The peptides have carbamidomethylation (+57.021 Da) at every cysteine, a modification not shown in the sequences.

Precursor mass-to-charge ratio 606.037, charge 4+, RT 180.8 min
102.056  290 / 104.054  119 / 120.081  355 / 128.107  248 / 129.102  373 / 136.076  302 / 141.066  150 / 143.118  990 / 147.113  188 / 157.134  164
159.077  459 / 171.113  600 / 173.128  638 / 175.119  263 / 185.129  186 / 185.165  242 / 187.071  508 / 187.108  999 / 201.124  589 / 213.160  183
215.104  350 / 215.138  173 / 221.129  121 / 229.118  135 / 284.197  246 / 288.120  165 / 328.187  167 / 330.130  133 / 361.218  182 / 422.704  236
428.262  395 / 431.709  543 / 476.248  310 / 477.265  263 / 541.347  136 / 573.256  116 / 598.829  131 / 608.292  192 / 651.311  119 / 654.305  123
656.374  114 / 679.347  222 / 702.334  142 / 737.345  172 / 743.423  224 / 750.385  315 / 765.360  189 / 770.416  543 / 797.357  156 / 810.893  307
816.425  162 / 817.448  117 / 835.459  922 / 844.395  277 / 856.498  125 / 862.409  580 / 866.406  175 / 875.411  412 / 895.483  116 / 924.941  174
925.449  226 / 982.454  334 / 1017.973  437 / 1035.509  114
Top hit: VTGEADVEFATHEDAVAAMSKDK, 95%
Chemical formula: C102H161N27O39S
Calculated monoisotopic mass: 2420.1166 Da
Bonds covered: 13 of 22
From protein: Heterogeneous nuclear ribonucleoprotein H (HNRNPH1, P31943)
Location: 327-349
Explained peaks:
y3-17(2+): 187.108
a2: 173.128
b2: 201.124
y19(2+): 1017.973
y16(2+): 875.411
y1-18: 129.102
F immonium: 120.081
y18(2+): 982.454
y7: 750.385
y15(2+): 810.893
E immonium: 102.056
y4: 477.265
y17(2+) 13C: 925.449
y6: 679.347
y1: 147.113
y16-18(2+): 866.406
y17(2+): 924.941
y14(2+): 737.345
int. TGE: 288.120
b7-18: 654.305
M immonium: 104.054
y12(2+): 651.311
b6: 573.256
y10: 1035.509

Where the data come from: The sample originates from Homo sapiens. Experimental condition: strain: HCC1143; material: cells; extract: HLA class I bound peptides (immunoprecipitation); method: Q Exactive. Ion dissociation was performed by HCD.